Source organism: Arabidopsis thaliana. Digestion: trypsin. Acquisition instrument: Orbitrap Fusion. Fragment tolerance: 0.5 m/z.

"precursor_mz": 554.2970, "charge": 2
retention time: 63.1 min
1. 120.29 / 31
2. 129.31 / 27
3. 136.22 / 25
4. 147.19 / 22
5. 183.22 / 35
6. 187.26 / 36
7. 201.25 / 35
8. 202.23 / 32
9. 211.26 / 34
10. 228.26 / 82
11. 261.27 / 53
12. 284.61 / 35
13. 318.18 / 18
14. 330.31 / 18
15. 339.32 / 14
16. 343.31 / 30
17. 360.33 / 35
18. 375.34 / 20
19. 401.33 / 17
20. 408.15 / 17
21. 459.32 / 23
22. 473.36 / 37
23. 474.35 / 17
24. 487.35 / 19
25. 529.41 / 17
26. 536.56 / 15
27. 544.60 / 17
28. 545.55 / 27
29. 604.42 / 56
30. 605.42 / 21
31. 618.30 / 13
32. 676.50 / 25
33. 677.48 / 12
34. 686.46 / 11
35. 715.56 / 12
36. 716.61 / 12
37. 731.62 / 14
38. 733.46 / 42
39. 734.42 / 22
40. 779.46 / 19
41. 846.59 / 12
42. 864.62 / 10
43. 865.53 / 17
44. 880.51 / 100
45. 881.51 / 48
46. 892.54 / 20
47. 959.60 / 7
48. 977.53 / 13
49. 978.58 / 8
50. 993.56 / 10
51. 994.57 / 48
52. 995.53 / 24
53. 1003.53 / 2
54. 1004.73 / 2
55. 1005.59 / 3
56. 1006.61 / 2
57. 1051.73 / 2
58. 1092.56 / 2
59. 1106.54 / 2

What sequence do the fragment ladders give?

With m/z 554.2970 and charge 2+, the precursor has a neutral mass of 1106.579 Da.

y series, read from the C-terminus, beginning at water plus a proton (19.018):
y1 147.19: +128.17 = K/Q
y2 261.27: +114.08 = N
y3 360.33: +99.06 = V
y4 473.36: +113.03 = L/I
y5 604.42: +131.06 = M
y6 733.46: +129.04 = E
y7 880.51: +147.05 = F
y8 994.57: +114.06 = N
Difference between MH+ and the last y ion: 113.02 = L/I

The b ions, taken from the N-terminus, build up from a proton (1.007):
b2 228.26: +227.25 = possibly A + R, or K/Q + V, or L/I + N
b3 375.34: +147.08 = F

The matched peptide reads LNFEMLVNK and has a calculated mass of 1106.579 Da. These steps cannot tell L from I or K from Q.

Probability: 99%
Annotation: y1 = 147.19, y2 = 261.27, y3 = 360.33, y4 = 473.36, y5 = 604.42, y6 = 733.46, y7 = 880.51, y8 = 994.57, b2 = 228.26, b3 = 375.34, y3-NH3 = 343.31, y8-NH3 = 977.53, b2-NH3 = 211.26, b4-NH3 = 487.35, b5-NH3 = 618.30, parent-H2O++ = 545.55, imm(F) = 120.29, y5 iso1 = 605.42, y6 iso1 = 734.42, y7 iso1 = 881.51, y8-NH3 iso1 = 978.58, y8 iso1 = 995.53